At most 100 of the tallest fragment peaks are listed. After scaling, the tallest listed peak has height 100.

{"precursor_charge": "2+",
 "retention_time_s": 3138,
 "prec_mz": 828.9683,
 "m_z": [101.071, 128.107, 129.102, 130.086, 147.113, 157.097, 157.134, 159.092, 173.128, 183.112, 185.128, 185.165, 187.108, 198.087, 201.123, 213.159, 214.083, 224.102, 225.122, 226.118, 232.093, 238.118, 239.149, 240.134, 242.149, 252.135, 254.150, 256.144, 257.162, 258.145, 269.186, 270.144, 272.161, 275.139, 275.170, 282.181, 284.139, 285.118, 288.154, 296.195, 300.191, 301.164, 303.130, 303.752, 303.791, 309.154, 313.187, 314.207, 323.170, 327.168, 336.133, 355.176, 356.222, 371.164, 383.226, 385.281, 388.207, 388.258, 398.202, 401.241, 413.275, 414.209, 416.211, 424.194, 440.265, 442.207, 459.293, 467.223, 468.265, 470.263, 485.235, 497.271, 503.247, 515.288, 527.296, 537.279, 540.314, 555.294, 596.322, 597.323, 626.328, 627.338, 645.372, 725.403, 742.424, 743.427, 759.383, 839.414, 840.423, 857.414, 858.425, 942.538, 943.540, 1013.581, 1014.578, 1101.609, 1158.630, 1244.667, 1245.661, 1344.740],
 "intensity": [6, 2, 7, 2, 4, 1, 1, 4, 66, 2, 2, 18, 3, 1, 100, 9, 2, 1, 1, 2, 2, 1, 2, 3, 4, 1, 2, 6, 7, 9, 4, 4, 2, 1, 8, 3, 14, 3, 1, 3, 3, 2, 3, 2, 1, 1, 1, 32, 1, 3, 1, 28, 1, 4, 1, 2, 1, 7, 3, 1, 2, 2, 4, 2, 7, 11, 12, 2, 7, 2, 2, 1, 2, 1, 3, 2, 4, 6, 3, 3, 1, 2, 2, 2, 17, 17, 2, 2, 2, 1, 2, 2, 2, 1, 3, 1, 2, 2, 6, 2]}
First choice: TVLVSGSALSPWAIQK
Estimated confidence: 99%
Chemical formula: C76H125N19O22 | Intensity explained: 73% | Bond coverage: 11 of 15 | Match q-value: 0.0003 | Source protein: Neuroligin (Nlg2, Q6NR70) | Location: 422-437
Peak assignments:
101.07,Q immonium
129.10,y1-H2O
130.09,y1-NH3
147.11,y1
157.13,int(AL-CO)
159.09,W immonium
173.13,a2
183.11,b2-H2O
185.13,int(AL)
185.17,int(VL-CO)
187.11,int(VS)
201.12,b2
213.16,int(VL)
214.08,int(SGS-H2O)
232.09,int(SGS)
242.15,int(IQ)
254.15,int(SAL-H2O)
256.14,int(PW-CO)
257.16,y2-H2O
258.15,y2-NH3
272.16,int(SAL)
275.17,y2
282.18,int(LVS-H2O)
284.14,int(PW)
296.20,b3-H2O
300.19,int(LVS)
303.13,int(SGSA)
313.19,int(AIQ)
314.21,b3
355.18,int(PWA)
385.28,a4
388.26,y3
413.28,b4
442.21,int(SPWA)
459.29,y4
596.32,int(PWAIQ)
645.37,y5
725.40,y6-NH3
742.42,y6
942.54,y8
1013.58,y9
1244.67,y12

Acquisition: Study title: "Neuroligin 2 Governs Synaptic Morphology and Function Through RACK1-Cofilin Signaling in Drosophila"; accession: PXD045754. The sample analysed here came from Drosophila melanogaster. The study asks how Drosophila Neuroligin 2 (DNlg2) controls F-actin assembly at the neuromuscular junction. Mass spectrometry was used to find DNlg2-interacting proteins. One experiment used GFP-Trap pull-down of EGFP-tagged DNlg2 against a GFP-only control. The other used GST pull-downs of the extracellular and intracellular DNlg2 fragments incubated with adult fly head lysate. Conditions of this sample: extract: affinity pull-down. Peptides were produced with trypsin as the protease. The spectra come from Q Exactive, and fragmentation was by HCD.